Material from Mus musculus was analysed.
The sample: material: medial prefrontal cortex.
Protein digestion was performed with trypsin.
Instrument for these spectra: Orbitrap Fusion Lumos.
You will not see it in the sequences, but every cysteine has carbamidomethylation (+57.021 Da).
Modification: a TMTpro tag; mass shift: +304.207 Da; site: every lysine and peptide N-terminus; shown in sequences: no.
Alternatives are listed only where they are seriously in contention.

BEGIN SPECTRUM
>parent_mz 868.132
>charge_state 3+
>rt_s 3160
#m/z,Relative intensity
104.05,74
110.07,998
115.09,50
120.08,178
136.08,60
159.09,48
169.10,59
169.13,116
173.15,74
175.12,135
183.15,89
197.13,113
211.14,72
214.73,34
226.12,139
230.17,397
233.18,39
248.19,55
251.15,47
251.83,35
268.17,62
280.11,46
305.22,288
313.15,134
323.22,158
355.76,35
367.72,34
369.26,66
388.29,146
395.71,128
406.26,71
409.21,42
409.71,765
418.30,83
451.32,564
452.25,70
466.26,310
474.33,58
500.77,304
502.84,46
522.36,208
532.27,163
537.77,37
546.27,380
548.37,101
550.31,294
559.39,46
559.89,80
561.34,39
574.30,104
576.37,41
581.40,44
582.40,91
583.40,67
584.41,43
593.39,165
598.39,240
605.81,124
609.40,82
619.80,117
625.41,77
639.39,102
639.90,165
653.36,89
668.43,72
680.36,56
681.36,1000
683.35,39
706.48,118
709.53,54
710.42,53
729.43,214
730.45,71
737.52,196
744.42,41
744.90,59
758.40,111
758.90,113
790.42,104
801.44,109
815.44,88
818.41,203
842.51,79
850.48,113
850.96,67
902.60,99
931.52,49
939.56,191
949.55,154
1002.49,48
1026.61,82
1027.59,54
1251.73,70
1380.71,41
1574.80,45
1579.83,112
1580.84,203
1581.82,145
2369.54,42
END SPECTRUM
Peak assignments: immonium M (104.05), immonium H (110.07), immonium F (120.08), int(LP-CO) (183.15), int(LP) (211.14), int(PQ) (226.12), int(HL) (251.15), intact tag (305.22), int(PQS) (313.15), b(5)²⁺ (409.71), y(1) (451.32), b(6)²⁺ (466.26), b(7)²⁺ (546.27), b(3) (550.31), y(2) (598.39), b(8)²⁺ (619.80), a(4) (653.36), b(4) (681.36), y(3) (729.43), a(5) (790.42), b(5) (818.41), y(4) (842.51), b(6) (931.52), y(5) (939.56), y(6) (1026.61), y(8) (1251.73)
Peptide: SSAMHLCFLPQSPLMFK 90%
Mods: only the fixed ones; Calculated monoisotopic mass: 2601.3767 Da; Backbone bonds with an ion: 13 of 16; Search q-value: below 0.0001; Protein match: Neurobeachin (Nbea, Q9EPN1); Protein positions: 2554-2570; Organism: Mus musculus